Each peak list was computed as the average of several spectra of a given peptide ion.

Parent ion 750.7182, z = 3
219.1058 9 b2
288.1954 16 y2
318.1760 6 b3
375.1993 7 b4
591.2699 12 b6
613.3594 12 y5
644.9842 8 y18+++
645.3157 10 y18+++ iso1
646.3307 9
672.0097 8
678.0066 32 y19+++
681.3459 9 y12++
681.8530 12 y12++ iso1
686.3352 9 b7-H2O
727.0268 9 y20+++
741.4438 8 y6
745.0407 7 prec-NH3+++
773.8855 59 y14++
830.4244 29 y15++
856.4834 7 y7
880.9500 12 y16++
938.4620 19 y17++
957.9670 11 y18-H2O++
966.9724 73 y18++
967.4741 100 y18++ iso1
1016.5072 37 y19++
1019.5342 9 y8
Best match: AFVGN[Deamidated]TIGQAN[Deamidated]GVYDKPLDLR
Confidence: 0.95
Modifications: deamidation on N5 and deamidation on N11
Calculated mass: 2249.1328 Da
Bond coverage: 13 of 20
Order taken from the database: G8-Q9, A10-V13, P17-D19, L20-R21

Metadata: This sample is of Zea mays origin. Ion dissociation was performed by CID.